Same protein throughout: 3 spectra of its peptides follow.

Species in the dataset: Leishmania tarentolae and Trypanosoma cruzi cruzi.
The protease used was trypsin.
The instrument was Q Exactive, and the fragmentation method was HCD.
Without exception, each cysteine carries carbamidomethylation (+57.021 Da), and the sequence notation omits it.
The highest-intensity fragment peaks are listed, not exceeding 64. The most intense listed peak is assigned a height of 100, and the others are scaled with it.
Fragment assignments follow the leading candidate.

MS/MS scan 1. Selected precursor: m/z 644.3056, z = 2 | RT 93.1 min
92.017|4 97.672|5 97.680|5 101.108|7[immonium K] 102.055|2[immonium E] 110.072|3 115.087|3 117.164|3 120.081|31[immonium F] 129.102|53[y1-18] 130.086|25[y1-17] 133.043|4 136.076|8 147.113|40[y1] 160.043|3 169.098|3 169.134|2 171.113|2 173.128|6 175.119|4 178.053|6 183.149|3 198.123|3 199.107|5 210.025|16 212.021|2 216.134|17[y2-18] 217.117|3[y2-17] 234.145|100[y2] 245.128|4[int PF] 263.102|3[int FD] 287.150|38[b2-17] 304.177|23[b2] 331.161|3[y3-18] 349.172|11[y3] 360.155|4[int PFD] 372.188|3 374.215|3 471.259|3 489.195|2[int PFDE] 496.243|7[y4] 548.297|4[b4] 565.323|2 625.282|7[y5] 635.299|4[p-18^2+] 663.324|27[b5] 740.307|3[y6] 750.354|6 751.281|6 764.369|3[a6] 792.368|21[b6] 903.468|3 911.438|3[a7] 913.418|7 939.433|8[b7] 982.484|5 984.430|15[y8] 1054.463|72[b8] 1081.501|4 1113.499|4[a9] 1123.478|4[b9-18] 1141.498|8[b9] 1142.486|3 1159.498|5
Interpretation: FRPFDEFDSK - 0.99

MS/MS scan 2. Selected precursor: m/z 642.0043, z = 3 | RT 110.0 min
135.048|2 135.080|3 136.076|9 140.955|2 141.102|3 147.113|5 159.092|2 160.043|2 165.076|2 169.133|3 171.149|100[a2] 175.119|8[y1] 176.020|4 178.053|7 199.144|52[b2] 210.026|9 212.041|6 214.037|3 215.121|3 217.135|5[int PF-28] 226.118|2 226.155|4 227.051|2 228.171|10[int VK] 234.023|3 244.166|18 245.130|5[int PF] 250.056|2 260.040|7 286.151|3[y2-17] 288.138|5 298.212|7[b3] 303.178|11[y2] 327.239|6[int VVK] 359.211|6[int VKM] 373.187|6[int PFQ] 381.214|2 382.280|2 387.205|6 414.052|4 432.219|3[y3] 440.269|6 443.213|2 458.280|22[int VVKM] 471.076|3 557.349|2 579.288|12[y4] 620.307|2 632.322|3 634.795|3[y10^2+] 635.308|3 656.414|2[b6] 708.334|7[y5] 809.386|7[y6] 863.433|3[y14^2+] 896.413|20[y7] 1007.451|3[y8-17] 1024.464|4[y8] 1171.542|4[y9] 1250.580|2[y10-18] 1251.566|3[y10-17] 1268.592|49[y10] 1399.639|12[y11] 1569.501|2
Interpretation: VVVVKMPFQSTEFEQR - 0.99

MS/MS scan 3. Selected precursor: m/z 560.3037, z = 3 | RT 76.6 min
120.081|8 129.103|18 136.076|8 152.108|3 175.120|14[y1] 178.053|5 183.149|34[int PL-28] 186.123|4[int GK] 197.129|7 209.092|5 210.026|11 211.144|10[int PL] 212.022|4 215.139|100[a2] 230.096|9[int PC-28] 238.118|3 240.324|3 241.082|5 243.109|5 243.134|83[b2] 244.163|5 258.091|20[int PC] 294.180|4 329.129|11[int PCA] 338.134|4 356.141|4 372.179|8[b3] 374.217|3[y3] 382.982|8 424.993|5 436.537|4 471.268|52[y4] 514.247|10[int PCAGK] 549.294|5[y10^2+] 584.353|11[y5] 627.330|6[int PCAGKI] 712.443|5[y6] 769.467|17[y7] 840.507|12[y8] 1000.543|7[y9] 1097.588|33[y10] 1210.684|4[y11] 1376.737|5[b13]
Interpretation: LEEPLPCAGKIPAQR - 0.99

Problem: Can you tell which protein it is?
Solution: Uncharacterized protein (LtaPh_3300100, A0A640KW45, Leishmania tarentolae).

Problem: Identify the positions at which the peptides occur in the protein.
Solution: FRPFDEFDSK (100-109), LEEPLPCAGKIPAQR (188-202), VVVVKMPFQSTEFEQR (403-418).

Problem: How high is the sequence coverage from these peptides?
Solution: The peptides include 41 of the 505 residues of the protein (8%).